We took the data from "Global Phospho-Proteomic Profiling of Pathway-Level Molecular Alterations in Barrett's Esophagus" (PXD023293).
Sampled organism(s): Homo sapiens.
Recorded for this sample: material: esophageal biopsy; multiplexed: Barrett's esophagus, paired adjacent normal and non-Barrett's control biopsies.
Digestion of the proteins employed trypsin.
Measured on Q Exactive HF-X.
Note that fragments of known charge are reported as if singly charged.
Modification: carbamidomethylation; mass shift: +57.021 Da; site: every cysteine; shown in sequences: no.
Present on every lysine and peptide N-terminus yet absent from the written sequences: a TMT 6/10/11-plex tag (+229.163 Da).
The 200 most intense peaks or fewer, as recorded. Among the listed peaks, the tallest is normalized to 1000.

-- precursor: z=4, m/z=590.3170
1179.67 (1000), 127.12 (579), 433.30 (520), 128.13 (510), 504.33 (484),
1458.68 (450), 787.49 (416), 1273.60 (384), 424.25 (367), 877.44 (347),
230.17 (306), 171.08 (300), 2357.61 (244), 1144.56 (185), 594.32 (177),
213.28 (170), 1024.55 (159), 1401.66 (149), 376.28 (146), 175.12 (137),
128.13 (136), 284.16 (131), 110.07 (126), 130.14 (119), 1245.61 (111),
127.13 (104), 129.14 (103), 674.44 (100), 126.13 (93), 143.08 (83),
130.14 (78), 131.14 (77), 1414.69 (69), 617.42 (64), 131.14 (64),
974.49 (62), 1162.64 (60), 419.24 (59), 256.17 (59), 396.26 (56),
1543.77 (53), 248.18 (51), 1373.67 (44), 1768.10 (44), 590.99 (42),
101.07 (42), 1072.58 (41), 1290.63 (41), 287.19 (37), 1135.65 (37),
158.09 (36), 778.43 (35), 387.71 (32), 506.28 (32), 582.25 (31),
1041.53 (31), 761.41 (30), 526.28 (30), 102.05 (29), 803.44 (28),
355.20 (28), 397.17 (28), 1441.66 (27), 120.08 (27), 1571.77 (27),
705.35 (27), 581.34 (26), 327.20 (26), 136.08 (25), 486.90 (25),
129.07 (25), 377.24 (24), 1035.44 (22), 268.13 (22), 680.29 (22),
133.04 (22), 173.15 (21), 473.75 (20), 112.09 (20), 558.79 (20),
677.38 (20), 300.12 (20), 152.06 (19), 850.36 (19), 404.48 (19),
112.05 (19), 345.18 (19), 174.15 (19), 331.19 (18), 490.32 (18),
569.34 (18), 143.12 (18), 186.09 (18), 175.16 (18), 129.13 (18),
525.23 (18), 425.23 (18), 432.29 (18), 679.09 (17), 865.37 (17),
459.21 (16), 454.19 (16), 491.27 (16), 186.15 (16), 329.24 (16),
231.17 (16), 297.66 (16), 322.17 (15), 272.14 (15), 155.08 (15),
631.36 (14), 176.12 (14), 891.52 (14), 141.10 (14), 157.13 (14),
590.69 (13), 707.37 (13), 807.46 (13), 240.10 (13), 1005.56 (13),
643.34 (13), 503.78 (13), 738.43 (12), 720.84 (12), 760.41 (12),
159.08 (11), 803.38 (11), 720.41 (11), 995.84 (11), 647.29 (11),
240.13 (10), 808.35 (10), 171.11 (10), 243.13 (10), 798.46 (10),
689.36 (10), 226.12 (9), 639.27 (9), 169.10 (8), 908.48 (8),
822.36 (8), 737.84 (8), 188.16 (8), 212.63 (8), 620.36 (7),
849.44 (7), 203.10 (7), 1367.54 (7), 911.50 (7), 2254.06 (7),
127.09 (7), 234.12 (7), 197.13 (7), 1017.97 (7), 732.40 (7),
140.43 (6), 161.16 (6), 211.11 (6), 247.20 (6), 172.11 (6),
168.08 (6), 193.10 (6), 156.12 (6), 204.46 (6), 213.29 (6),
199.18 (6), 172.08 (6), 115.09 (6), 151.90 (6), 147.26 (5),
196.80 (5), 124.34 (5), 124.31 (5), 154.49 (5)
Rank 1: GHP(+15.99)GP(+15.99)P(+15.99)GPP(+15.99)GEQGLP(+15.99)GLAGK
Assignment confidence: leaning, 70%
Other candidates: another sequence or form - doubtful, 30%
Measured neutral mass: 2357.239 Da
Annotation:
  376.28 y1
  433.30 y2
  504.33 y3
  617.42 y4
  674.44 y5
  787.49 y6
  287.19 b1
  424.25 b2
  212.63 b2++
  594.32 b4
  297.66 b4++
  707.37 b5
  877.44 b7
  974.49 b8
  1144.56 b10
  1273.60 b11
  1401.66 b12
  1458.68 b13
  1571.77 b14
  732.40 y13-H2O++
  761.41 y14-NH3++
  689.36 b5-H2O
  345.18 b5-H2O++
  1441.66 b13-NH3
  720.84 b13-H2O++
  396.26 a2
  849.44 a7
  1245.61 a11
  1373.67 a12
  1543.77 a14
  127.09 internal GP-CO
  129.07 internal AG
  143.08 internal P(+15.99)G-CO
  143.12 internal GL-CO
  155.08 internal GP
  158.09 internal QG-CO
  171.08 internal P(+15.99)G
  171.11 internal GL
  186.09 internal QG
  211.11 internal PP(+15.99)
  268.13 internal P(+15.99)GP
  284.16 internal GLP(+15.99)
  300.12 internal P(+15.99)GE
  355.20 internal P(+15.99)GLA
  397.17 internal P(+15.99)GP(+15.99)P(+15.99)
  454.19 internal P(+15.99)GP(+15.99)P(+15.99)G
  525.23 internal PP(+15.99)GEQ
  582.25 internal PP(+15.99)GEQG
  101.07 imm. Q
  102.05 imm. E
  110.07 imm. H
  230.17 whole tag
  126.13 tag reporter
  127.12 tag reporter
  127.13 tag reporter
  128.13 tag reporter
  128.13 tag reporter
  129.13 tag reporter
  129.14 tag reporter
  130.14 tag reporter
  130.14 tag reporter
  131.14 tag reporter
  131.14 tag reporter
  172.08 internal P(+15.99)G isotope
  231.17 whole tag isotope